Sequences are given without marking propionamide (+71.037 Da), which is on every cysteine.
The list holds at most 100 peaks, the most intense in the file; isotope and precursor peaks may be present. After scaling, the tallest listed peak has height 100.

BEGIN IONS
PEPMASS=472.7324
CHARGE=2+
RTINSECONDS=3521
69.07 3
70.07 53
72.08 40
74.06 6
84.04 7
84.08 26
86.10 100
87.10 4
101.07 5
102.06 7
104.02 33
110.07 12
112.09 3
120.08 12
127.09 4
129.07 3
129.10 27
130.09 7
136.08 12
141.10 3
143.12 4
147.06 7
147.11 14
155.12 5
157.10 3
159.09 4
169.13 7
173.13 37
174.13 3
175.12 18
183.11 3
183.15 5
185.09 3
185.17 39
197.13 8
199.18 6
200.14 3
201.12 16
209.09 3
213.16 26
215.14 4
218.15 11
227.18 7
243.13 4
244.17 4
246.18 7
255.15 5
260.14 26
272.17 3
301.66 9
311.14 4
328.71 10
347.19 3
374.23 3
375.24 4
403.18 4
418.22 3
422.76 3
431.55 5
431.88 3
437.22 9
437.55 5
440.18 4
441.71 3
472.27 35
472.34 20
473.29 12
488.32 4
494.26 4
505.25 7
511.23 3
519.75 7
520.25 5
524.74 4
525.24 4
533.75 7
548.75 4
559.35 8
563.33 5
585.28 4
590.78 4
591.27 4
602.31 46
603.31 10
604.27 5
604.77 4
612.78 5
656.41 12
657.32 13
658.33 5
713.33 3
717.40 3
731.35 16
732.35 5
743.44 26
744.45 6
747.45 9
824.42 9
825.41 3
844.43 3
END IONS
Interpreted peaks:
147.11 → y(1)
218.15 → y(2)
347.19 → y(3)
494.26 → y(4)
657.32 → y(5)
129.10 → y(1)-H2O
130.09 → y(1)-NH3
200.14 → y(2)-H2O
201.12 → y(2)-NH3
147.06 → a(1)
260.14 → a(2)
440.18 → int. YFE
84.04 → Imm-E-H2O
84.08 → Imm-K-NH3
86.10 → Imm-L/I
102.06 → Imm-E
120.08 → Imm-F
136.08 → Imm-Y
87.10 → Imm-L/I 13C
658.33 → y(5) 13C
Sequences that fit:
1. CIYFEAK	99%
Modifications: only the fixed ones
Elemental formula: C44H65N9O12S
Calculated mass: 943.4473 Da
Intensity explained: 29%
Bond coverage: 5 of 6
Protein match: Ribosome biogenesis protein BRX1 homolog (BRIX1, Q8TDN6)
Protein positions: 115-121
Taxon: Homo sapiens
Residues the ladder does not order: C1-I2

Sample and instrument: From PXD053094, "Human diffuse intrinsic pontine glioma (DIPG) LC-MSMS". Sample from Homo sapiens. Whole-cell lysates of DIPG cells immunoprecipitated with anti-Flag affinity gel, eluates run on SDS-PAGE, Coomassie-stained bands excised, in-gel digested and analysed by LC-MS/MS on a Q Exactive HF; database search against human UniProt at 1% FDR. Protease for the digest: trypsin. Precursors were fragmented using HCD; instrument: Q Exactive HF.